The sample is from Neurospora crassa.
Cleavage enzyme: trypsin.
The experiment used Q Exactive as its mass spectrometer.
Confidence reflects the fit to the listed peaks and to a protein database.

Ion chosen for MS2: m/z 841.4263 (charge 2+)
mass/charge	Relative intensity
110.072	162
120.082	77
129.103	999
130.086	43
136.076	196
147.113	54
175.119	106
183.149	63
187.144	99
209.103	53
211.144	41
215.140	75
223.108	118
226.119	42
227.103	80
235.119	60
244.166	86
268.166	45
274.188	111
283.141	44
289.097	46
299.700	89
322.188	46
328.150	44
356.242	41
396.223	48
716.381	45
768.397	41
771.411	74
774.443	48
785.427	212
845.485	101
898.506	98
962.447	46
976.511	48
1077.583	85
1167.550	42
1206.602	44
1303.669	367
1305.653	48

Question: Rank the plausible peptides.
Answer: SYKPETMASATNILR (90%)

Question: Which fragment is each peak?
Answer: 175.119 is y1+, 774.443 is y7+, 845.485 is y8+, 976.511 is y9+, 1077.583 is y10+, 1206.602 is y11+, 1303.669 is y12+, 716.381 is y13++, 1167.550 is b11+, 223.108 is a2+, 328.150 is internal-PET, 136.076 is imm(Y)

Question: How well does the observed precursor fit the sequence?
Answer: m/z calculated: 841.4325. Resulting error: -7.4 ppm.